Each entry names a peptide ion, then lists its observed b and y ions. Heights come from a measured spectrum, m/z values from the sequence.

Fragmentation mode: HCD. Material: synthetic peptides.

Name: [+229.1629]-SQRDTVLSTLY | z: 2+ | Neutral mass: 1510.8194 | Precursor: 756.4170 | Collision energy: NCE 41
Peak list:
1217.669  11% (b9)
1195.632  4% (y10)
1116.621  16% (b8)
1029.589  19% (b7)
916.505  40% (b6)
817.437  26% (b5)
716.389  25% (b4)
665.880  6% (b10 2+)
609.338  36% (b9 2+)
601.362  22% (b3)
558.814  100% (b8 2+)
515.298  92% (b7 2+)
458.756  78% (b6 2+)
445.261  79% (b2)
409.222  74% (b5 2+)
317.202  22% (b1)
295.165  31% (y2)
182.081  48% (y1)

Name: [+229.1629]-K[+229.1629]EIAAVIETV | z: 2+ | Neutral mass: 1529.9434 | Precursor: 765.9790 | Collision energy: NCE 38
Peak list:
1312.824  1% (b8)
1183.781  4% (b7)
1070.697  13% (b6)
971.629  16% (b5)
900.592  7% (b4)
829.555  3% (b3)
716.471  4% (b2)
707.440  3% (b9 2+)
656.916  26% (b8 2+)
592.394  31% (b7 2+)
587.428  2% (b1)
535.852  94% (b6 2+)
486.318  100% (b5 2+)
219.134  11% (y2)
118.086  4% (y1)

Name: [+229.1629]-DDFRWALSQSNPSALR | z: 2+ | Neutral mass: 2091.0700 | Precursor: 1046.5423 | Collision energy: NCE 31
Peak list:
1329.691  4% (y12)
1143.612  3% (y11)
1072.575  2% (y10)
1020.510  2% (b6)
959.490  10% (y9)
902.944  3% (b14 2+)
874.447  49% (y15 2+)
872.458  1% (y8)
867.426  3% (b13 2+)
816.934  100% (y14 2+)
775.383  3% (b11 2+)
763.394  5% (b4)
744.400  2% (y7)
743.400  3% (y13 2+)
657.368  1% (y6)
543.325  6% (y5)
460.224  9% (b2)
345.197  5% (b1)
288.203  1% (y2)
175.119  14% (y1)

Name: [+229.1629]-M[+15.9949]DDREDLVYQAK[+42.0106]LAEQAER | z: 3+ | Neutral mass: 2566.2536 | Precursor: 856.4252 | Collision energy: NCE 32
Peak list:
1560.838  21% (y13)
1447.754  10% (y12)
1348.686  31% (y11)
1185.622  37% (y10)
1120.514  7% (b7)
1097.038  14% (b16 2+)
1096.035  16% (y18 2+)
1057.564  77% (y9)
1038.521  45% (y17 2+)
1033.009  6% (b15 2+)
986.527  57% (y8)
981.008  30% (y16 2+)
968.488  6% (b14 2+)
932.969  8% (b13 2+)
876.427  26% (b12 2+)
816.421  93% (y7)
791.374  19% (b11 2+)
755.856  28% (b10 2+)
703.337  100% (y6)
691.827  14% (b9 2+)
632.300  40% (y5)
610.295  27% (b8 2+)
607.260  11% (b3)
560.761  21% (b7 2+)
504.219  79% (b6 2+)
503.257  57% (y4)
492.233  26% (b2)
446.705  6% (b5 2+)
377.206  3% (b1)
375.199  14% (y3)
304.162  9% (y2)
175.119  85% (y1)

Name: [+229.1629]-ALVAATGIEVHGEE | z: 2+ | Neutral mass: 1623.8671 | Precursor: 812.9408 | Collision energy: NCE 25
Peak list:
1154.698  39% (b10)
1112.522  4% (y11)
1055.630  24% (b9)
1041.485  3% (y10)
970.448  4% (y9)
926.587  11% (b8)
869.400  3% (y8)
756.482  9% (b6)
739.414  100% (b13 2+)
699.294  9% (y6)
674.893  37% (b12 2+)
655.434  8% (b5)
646.382  81% (b11 2+)
584.397  7% (b4)
570.252  18% (y5)
513.360  12% (b3)
471.183  57% (y4)
414.291  7% (b2)
301.207  5% (b1)
148.060  2% (y1)

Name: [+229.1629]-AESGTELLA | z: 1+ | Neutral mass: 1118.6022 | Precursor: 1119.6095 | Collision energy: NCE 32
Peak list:
1030.562  42% (b8)
917.478  80% (b7)
804.394  100% (b6)
675.351  25% (b5)
574.303  17% (b4)
546.313  2% (y5)
517.282  21% (b3)
430.250  40% (b2)
301.207  20% (b1)

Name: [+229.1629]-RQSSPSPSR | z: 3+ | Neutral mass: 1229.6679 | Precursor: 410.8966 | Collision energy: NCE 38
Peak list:
717.353  12% (y7)
630.321  19% (y6)
543.289  100% (y5)
528.785  17% (b8 2+)
446.236  43% (y4)
436.743  54% (b6 2+)
386.271  15% (b1)
359.204  54% (y3)
344.701  28% (b4 2+)
301.185  10% (b3 2+)
272.148  16% (y5 2+)
193.639  21% (b1 2+)
180.106  9% (y3 2+)
175.119  74% (y1)